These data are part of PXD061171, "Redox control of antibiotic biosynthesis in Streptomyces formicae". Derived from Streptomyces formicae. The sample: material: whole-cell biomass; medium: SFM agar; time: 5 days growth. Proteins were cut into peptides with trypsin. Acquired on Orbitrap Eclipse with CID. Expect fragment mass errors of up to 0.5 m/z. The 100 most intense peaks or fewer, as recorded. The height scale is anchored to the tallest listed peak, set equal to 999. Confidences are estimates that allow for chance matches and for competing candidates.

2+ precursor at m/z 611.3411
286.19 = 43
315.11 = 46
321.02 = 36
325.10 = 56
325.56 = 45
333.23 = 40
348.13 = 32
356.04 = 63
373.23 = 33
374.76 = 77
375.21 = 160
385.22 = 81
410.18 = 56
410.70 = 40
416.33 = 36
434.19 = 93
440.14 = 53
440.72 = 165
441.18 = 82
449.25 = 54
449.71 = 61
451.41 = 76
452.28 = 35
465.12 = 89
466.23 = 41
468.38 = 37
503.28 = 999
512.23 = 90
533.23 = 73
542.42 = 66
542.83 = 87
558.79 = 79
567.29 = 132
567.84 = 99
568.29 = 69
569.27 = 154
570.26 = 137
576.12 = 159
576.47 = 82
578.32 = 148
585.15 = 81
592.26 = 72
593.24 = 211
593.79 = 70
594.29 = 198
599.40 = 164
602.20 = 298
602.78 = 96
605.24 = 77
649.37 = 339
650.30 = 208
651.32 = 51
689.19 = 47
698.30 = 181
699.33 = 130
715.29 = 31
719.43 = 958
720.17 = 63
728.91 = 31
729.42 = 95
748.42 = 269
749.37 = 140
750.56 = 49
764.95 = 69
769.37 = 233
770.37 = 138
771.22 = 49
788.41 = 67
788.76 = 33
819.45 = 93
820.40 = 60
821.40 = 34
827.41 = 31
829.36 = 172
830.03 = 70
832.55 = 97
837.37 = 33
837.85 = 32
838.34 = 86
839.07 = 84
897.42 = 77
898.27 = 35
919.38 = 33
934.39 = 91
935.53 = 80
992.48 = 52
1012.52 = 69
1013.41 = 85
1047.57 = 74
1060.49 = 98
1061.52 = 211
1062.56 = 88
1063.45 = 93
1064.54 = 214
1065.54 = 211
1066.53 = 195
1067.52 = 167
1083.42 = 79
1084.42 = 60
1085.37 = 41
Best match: (tmtpro)-EVADLSQR (95%)
Calculated mass: 1220.6686 Da
Precursor error: -0.7 ppm
Share of listed intensity explained: 25%
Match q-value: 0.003
Protein's organism: Streptomyces formicae
Neutral mass: 1220.668 Da
Identified fragments: y4+ at 503.28, y7+ at 788.41, b1+ at 434.19, b2+ at 533.23, b4+ at 719.43, b5+ at 832.55, b6+ at 919.38, b7+ at 1047.57, y2-NH3+ at 286.19, y3-NH3+ at 373.23, a3+ at 576.47, precursor-H2O++ at 602.20